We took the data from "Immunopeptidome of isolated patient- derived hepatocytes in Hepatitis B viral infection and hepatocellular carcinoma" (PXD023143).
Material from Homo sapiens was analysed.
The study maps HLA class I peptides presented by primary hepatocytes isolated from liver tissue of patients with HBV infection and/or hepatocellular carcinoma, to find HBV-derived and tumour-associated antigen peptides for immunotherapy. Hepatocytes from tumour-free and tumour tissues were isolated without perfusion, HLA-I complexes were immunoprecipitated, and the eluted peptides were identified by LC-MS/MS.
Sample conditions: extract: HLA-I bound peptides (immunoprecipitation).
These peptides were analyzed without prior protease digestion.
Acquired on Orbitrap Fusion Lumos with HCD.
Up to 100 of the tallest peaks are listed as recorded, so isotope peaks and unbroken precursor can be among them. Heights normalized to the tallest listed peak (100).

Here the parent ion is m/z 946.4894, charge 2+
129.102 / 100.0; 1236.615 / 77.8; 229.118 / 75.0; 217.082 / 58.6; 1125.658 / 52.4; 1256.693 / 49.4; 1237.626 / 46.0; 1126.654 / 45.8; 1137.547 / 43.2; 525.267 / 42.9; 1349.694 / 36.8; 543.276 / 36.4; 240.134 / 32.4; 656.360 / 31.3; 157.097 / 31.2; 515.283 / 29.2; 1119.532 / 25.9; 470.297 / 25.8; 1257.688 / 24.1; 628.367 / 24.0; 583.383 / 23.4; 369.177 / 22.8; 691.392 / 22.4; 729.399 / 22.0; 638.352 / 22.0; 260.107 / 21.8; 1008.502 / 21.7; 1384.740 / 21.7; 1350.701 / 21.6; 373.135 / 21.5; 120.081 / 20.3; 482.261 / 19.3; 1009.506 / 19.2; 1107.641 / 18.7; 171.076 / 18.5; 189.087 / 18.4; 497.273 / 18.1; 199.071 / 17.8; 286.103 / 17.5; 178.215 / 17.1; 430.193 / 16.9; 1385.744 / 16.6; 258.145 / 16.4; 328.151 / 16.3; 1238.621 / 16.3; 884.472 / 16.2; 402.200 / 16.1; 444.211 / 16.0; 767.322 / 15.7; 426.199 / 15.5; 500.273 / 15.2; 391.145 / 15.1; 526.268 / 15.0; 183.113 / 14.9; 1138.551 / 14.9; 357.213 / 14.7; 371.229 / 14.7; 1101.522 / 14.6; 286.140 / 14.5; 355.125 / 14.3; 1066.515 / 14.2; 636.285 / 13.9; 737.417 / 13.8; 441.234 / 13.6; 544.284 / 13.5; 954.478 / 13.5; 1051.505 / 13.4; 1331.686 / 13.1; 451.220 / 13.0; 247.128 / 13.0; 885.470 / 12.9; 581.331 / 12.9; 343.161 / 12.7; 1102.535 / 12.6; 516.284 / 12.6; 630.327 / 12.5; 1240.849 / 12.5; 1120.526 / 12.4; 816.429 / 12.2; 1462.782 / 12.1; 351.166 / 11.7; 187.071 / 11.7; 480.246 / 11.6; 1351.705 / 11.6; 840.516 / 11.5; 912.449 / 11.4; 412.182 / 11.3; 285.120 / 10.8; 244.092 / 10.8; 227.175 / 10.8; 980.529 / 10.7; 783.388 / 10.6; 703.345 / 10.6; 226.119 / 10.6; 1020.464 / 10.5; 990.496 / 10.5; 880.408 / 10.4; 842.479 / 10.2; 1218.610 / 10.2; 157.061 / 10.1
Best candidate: GVEGSLIVEKIMQSSSEV
Est. probability: 99%
PTMs: none
Molecular formula: C80H138N20O30S
Mass error: +1.8 ppm
Explained intensity: 69%
Bond coverage: 13 of 17
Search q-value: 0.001
Protein: 60 kDa heat shock protein, mitochondrial (HSPD1, P10809)
Precursor neutral mass: 1890.964 Da
Order not shown by the fragments: G1-V2, E17-V18
Peak annotations:
129.102: a2+
157.097: b2+
187.071: int EG
189.087: int SE-CO
199.071: int SE-H2O
217.082: int SE
227.175: int LI
229.118: y2-H2O+
247.128: y2+
258.145: a3+
260.107: int MQ
286.140: b3+
343.161: b4+
357.213: int VEK
371.229: int EKI
391.145: int SSSE
402.200: a5+
412.182: b5-H2O+
430.193: b5+
470.297: int IVEK
515.283: a6+
516.284: a6+ M+1
525.267: b6-H2O+
526.268: b6-H2O+ M+1
543.276: b6+
544.284: b6+ M+1
628.367: a7+
636.285: y6+
638.352: b7-H2O+
656.360: b7+
737.417: b8-H2O+
767.322: y7+
880.408: y8+
884.472: b9+
885.470: b9+ M+1
990.496: y9-H2O+
1008.502: y9+
1009.506: y9+ M+1
1107.641: b11-H2O+
1119.532: y10-H2O+
1125.658: b11+
1126.654: b11+ M+1
1137.547: y10+
1138.551: y10+ M+1
1218.610: y11-H2O+
1236.615: y11+
1237.626: y11+ M+1
1238.621: y11+ M+2
1256.693: b12+
1257.688: b12+ M+1
1331.686: y12-H2O+
1349.694: y12+
1350.701: y12+ M+1
1351.705: y12+ M+2
1384.740: b13+
1385.744: b13+ M+1
1462.782: y13+